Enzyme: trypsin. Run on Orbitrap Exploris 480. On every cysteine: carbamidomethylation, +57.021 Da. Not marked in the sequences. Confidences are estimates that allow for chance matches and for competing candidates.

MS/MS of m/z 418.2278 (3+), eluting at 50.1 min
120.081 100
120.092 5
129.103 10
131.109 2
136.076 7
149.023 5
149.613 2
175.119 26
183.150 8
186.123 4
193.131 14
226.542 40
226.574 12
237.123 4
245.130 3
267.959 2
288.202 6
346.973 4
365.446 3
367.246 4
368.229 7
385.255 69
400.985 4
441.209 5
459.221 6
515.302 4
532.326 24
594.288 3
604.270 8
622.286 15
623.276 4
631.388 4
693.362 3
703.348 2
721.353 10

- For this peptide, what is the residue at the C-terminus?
  That is arginine (R).

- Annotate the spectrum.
  175.12 -> y1 +R; 288.20 -> y2 +I; 385.26 -> y3 +P; 193.13 -> y3++; 532.33 -> y4 +F; 631.39 -> y5 +V; 459.22 -> b5; 622.29 -> b6 +Y; 721.35 -> b7 +V; 367.25 -> y3-H2O; 368.23 -> y3-NH3; 515.30 -> y4-NH3; 441.21 -> b5-H2O; 604.27 -> b6-H2O; 703.35 -> b7-H2O; 594.29 -> a6; 186.12 -> GK internal; 245.13 -> FP internal; 120.08 -> imm. F; 136.08 -> imm. Y

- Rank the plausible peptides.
  DGGKTYVFPIR, 99%

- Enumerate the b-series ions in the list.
  b5, b6 and b7.